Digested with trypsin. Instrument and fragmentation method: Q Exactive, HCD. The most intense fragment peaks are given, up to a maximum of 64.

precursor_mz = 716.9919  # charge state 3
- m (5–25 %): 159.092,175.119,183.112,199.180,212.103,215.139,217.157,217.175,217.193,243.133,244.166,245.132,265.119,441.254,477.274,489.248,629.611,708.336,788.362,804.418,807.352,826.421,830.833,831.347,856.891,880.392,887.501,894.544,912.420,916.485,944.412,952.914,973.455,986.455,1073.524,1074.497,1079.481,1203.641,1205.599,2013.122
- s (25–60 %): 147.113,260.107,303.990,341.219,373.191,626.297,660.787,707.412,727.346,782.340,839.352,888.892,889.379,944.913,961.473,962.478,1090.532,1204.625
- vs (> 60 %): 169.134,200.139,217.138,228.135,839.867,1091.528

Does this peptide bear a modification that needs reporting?
Yep: oxidation on M11.

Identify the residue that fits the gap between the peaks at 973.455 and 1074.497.
Gap 101.042: threonine (T), residue mass 101.048.

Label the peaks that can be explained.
[(175.12, "y1 +R"), (489.25, "y4 +DQA"), (626.30, "y5 +H"), (727.35, "y6 +T"), (826.42, "y7 +V"), (973.46, "y8 +M(+15.99)"), (1074.50, "y9 +T"), (660.79, "y11(2+) +DM"), (782.34, "y13(2+) +GW"), (839.35, "y14(2+) +N"), (888.89, "y15(2+) +V"), (952.91, "y16(2+) +Q"), (245.13, "b2 +IM"), (373.19, "b3 +Q"), (944.41, "b8"), (830.83, "y14-NH3(2+)"), (856.89, "y15-CH4SO(2+)"), (880.39, "y15-NH3(2+)"), (217.14, "a2"), (159.09, "imm(W)")]

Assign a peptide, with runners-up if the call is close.
IMQVNGWDMTM(+15.99)VTHDQAR [98%]

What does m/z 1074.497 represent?
Ion y9 is the peak at m/z 1074.497: the last 9 residues (TMVTHDQAR), charge 1+.

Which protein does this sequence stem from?
Tax1-binding protein 3 (TAX1BP3, Q3ZCD3), residues 77 to 94.